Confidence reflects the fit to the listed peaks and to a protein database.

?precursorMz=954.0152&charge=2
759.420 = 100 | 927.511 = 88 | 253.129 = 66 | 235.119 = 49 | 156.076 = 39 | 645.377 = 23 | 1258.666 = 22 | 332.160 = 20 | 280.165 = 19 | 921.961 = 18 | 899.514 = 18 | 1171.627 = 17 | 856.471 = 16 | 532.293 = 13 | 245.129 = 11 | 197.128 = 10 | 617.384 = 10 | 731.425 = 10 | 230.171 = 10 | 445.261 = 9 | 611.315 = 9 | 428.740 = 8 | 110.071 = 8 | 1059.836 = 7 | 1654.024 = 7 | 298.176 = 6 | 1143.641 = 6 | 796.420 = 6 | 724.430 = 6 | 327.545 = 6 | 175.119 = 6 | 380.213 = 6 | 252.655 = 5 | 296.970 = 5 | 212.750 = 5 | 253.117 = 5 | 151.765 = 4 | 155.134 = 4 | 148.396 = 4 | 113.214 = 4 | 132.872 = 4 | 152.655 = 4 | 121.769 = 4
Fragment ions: y1 156.08, y2 253.13, b2 445.26, b3 532.29, b4 645.38, b5 759.42, b6 856.47, b7 927.51, b9 1171.63, b10 1258.67, y2-H2O 235.12, a4 617.38, a5 731.43, a7 899.51, a9 1143.64, int(PV) 197.13, int(PF) 245.13, int(PVT-H2O) 280.17, int(PVT) 298.18, int(PFS) 332.16, immonium H 110.07, tag ion 230.17
Interpretation: [+229.1629]-SQSLNPAPFSPVTVPH (confidence 0.99)
Mods: a TMT 6/10/11-plex tag on the N-terminus
Elemental formula: C84[13C]4H136N21[15N]O25
Share of listed intensity explained: 82%
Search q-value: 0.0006
Protein: Afadin (AFDN, A0A8C0RDW1)
Organism: Canis lupus
Termini: one end was not made by the enzyme

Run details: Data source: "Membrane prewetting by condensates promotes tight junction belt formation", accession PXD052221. Sampled organism(s): Canis lupus familiaris. Sample details: strain: MDCK-II. Protease for the digest: trypsin. Acquisition instrument: Orbitrap Fusion Lumos.